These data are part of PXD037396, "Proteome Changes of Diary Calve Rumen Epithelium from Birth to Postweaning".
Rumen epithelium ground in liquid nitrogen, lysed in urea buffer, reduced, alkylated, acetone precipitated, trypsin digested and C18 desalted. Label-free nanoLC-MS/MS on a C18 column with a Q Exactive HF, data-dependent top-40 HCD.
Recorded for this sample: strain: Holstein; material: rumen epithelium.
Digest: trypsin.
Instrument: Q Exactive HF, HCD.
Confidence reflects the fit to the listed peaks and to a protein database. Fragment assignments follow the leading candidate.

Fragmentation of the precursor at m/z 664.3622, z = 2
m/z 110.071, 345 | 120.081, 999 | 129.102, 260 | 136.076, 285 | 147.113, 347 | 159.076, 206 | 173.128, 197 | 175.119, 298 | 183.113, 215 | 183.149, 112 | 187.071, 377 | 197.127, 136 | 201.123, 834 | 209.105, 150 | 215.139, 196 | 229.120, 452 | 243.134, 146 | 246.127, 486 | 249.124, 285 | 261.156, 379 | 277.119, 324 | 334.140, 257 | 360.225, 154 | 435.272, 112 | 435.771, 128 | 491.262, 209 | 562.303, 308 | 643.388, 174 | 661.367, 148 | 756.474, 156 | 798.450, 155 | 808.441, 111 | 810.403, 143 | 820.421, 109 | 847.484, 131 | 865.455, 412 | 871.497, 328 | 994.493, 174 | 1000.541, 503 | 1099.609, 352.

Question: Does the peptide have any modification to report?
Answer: No, none to report.

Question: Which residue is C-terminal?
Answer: Arginine, written R.

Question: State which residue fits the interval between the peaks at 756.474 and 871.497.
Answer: The match is aspartate (D): gap 115.023, residue mass 115.027.

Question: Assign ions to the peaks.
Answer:
175.119  y(1) +R
643.388  y(5)
756.474  y(6) +I
871.497  y(7) +D
1000.541  y(8) +E
1099.609  y(9) +V
229.120  b(2) +EV
201.123  a(2)

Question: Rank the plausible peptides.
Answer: {"EVVEDINQLLR": 0.98}
Apparently also in the isolation window: GEFEGFVAMVNK (2+), giving y(1) 147.113, b(2) 187.071, y(2) 261.156, b(3) 334.140, y(3) 360.225, y(4) 491.262, y(5) 562.303, y(6) 661.367, y(7) 808.441, y(8) 865.455